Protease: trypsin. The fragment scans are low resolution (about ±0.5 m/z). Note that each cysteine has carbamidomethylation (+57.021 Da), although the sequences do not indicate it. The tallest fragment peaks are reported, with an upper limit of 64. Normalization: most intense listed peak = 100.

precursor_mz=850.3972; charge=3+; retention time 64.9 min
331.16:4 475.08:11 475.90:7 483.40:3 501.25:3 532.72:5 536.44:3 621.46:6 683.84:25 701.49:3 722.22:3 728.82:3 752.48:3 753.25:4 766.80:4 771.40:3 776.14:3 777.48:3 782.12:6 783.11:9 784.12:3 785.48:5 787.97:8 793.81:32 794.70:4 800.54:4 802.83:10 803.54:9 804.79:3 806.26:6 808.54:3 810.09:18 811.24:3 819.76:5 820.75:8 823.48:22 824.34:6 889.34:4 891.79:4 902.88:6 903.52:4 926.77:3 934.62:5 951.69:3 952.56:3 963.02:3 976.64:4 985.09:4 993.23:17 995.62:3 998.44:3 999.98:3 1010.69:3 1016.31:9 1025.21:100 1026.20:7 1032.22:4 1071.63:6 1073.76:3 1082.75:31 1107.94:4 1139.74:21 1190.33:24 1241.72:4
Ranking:
- AVTNDPM[Oxidation]EATYVGIHMWAQAAEK (very strong)
Mods: oxidation on M7
Formula: C111H169N29O36S2
Monoisotopic mass: 2548.1726 Da
Intensity explained: 50%
Neutral mass: 2548.170 Da
Ion assignments:
ion	m/z
b5	501.25
y11++	621.46
y13++	752.48
y7-H2O	785.48
y21+++	793.81
y14++	802.83
y7	803.54
b15++	808.54
y8	934.62
y17++	976.64
y18-H2O++ or y18-NH3++	1016.31
y18++	1025.21
y9	1071.63
y19++	1082.75
y20++	1139.74
y21++	1190.33
y11	1241.72